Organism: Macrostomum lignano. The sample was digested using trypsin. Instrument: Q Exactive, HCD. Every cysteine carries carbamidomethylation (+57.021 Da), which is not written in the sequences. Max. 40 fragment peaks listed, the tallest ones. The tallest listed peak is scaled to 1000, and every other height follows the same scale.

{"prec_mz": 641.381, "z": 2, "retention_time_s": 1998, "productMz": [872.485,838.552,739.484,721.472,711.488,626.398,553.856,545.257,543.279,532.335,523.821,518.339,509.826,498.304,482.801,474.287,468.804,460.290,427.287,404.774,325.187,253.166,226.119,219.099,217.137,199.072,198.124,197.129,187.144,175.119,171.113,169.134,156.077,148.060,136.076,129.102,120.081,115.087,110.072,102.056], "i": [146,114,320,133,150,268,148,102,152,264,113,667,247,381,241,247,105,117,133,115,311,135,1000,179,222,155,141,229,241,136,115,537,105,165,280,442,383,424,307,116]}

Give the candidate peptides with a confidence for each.
IRIDKLPQVAE (confidence 99%)

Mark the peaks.
imm. E 102.056, y1 148.060, y2 219.099, b2-NH3 253.166, internal PQV 325.187, b8-NH3++ 474.287, b8++ 482.801, b4 498.304, b9-NH3++ 523.821, b9++ 532.335, y5 543.279, b5 626.398, a6 711.488, b6-H2O 721.472, b6 739.484

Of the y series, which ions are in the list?
y1, y2 and y5.